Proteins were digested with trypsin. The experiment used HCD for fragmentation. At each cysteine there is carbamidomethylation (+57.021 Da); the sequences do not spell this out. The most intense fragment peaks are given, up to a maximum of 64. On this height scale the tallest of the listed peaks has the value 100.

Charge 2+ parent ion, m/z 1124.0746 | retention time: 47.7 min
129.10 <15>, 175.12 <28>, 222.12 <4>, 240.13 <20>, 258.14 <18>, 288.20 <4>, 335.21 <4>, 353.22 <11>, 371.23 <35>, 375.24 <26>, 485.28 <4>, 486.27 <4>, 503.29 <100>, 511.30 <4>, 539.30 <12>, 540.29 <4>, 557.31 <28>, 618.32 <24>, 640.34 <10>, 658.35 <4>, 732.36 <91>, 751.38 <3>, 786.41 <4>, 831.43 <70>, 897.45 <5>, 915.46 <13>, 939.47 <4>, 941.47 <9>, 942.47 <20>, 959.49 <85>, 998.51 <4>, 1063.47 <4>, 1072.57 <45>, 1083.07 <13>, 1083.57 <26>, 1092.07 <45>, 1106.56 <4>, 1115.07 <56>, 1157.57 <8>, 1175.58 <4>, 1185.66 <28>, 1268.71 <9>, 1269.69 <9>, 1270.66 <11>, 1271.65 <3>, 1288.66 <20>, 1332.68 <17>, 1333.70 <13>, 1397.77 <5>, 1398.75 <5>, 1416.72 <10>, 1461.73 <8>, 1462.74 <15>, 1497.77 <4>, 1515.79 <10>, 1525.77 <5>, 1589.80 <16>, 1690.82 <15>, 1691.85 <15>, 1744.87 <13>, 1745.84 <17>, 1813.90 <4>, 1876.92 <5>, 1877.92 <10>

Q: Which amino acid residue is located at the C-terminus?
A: Arginine (R)

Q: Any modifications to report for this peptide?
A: Yes, namely oxidation on M8.

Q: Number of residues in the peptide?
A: Number of residues: 18.

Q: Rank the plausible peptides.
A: EKIWTQEM[Oxidation]LLQVNDQSLR, 99%

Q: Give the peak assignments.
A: {"503.29": "y4", "732.36": "y6", "959.49": "y8", "831.43": "y7", "1115.07": "p-H2O 2+", "1092.07": "p-CH4SO 2+", "1072.57": "y9", "371.23": "b3", "557.31": "b4", "1185.66": "y10", "175.12": "y1", "375.24": "y3", "618.32": "y5", "942.47": "y8-NH3", "1288.66": "b10", "240.13": "b2-H2O", "258.14": "b2", "1332.68": "y11", "1589.80": "y13", "1462.74": "y12 M+1", "915.46": "b7", "1744.87": "b14", "539.30": "b4-H2O", "1270.66": "b10-H2O", "353.22": "b3-H2O", "1877.92": "y15 M+1", "640.34": "b5-H2O", "1515.79": "b12", "1416.72": "b11", "941.47": "y8-H2O", "1461.73": "y12", "1157.57": "b9-H2O", "897.45": "b7-H2O", "1876.92": "y15", "786.41": "b6", "1497.77": "b12-H2O", "288.20": "y2", "485.28": "y4-H2O", "486.27": "y4-NH3", "658.35": "b5", "1175.58": "b9", "1271.65": "b10-NH3"}

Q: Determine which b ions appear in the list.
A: b2, b3, b4, b5, b6, b7, b9, b10, b11, b12 and b14.

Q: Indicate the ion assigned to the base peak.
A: m/z: 503.29 | Ion: y4 | Description: the last 4 residues (QSLR), charge 1+

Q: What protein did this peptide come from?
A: Epidermal growth factor receptor kinase substrate 8-like protein 2 (EPS8L2, Q9H6S3), residues 85 to 102.